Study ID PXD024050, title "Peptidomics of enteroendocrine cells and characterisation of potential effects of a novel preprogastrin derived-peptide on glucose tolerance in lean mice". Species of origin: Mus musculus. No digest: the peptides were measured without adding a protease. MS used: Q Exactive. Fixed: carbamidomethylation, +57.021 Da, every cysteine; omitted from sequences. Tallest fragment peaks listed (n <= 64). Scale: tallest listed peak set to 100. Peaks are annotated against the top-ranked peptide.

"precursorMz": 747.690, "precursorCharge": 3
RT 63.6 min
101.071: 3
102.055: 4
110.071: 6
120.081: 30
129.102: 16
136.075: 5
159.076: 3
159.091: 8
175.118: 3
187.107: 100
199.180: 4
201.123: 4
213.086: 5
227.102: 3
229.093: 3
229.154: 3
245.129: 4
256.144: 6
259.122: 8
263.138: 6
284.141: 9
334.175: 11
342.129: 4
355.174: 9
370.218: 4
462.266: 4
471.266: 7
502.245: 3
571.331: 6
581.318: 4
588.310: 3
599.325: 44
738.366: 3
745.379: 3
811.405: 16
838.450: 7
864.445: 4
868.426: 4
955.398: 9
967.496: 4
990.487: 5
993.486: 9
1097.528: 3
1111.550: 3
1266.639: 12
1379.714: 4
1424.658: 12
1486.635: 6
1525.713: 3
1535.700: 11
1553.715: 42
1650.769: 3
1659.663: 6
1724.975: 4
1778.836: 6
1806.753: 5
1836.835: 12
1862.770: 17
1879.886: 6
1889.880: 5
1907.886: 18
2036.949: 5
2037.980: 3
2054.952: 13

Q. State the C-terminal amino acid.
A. Alanine, i.e. A.

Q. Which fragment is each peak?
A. 187.11 y2, 334.18 y3, 370.22 b4, 471.27 b5, 599.33 b6, 811.41 b8, 868.43 b9, 1111.55 b11, 1553.72 b15, 1650.77 b16, 1836.84 b17, 1907.89 b18, 2054.95 b19, 581.32 b6-H2O, 1535.70 b15-H2O, 1889.88 b18-H2O, 2036.95 b19-H2O, 571.33 a6, 1525.71 a15, 1879.89 a18, 213.09 internal-PD, 227.10 internal-EP, 245.13 internal-FP, 256.14 internal-PW-CO, 284.14 internal-PW, 342.13 internal-PDE, 355.17 internal-PWA, 502.25 internal-PWAF, 101.07 imm Q, 102.06 imm E, 120.08 imm F, 159.09 imm W

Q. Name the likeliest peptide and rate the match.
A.
1. RAAATQPDGKDTPDEPWAFPA, 99%

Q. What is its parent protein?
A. Staphylococcal nuclease domain-containing protein 1 (Snd1, Q78PY7), residues 62 to 82.

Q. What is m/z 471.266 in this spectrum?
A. Ion b5 is the peak at m/z 471.266: the first 5 residues (RAAAT), charge 1+.

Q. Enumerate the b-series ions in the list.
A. b4, b5, b6, b8, b9, b11, b15, b16, b17, b18 and b19.